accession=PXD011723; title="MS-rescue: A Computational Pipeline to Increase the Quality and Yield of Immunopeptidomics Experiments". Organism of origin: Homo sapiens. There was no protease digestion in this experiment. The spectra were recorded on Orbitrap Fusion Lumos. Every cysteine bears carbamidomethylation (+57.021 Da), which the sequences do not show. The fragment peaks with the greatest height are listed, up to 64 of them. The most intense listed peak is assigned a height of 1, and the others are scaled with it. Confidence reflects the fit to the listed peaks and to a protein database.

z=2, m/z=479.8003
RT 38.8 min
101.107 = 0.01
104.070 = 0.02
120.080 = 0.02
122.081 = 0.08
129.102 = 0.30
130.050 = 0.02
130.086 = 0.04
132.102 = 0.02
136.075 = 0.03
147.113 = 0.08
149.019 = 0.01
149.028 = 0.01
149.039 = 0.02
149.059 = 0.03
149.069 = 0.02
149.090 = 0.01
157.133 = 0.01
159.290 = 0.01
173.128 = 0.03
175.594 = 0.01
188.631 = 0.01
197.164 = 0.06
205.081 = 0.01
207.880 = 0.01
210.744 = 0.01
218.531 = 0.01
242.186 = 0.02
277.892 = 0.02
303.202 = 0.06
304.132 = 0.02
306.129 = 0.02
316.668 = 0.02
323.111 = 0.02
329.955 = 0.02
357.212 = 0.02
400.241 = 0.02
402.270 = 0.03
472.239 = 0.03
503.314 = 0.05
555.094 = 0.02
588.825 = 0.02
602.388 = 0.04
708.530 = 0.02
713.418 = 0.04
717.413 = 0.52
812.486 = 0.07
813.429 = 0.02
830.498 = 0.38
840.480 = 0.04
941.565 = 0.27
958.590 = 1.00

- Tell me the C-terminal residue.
  Lysine, K.

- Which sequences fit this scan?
  KIDVTVGVK, very strong, 99%

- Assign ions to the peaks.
  101.11: a1, 129.10: y1-H2O, 130.09: y1-NH3, 147.11: y1, 242.19: b2, 303.20: y3, 357.21: b3, 402.27: y4, 503.31: y5, 602.39: y6, 713.42: b7, 717.41: y7, 812.49: b8, 830.50: y8, 958.59: parent

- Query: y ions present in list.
  y1, y3, y4, y5, y6, y7 and y8.

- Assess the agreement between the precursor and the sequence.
  The error is +0.2 ppm, given a calculated m/z of 479.8002.

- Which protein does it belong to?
  DNA replication ATP-dependent helicase/nuclease DNA2 (DNA2, P51530), residues 275 to 283.

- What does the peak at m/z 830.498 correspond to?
  Assignment for m/z 830.498: y8, i.e. the last 8 residues (IDVTVGVK), charge 1+.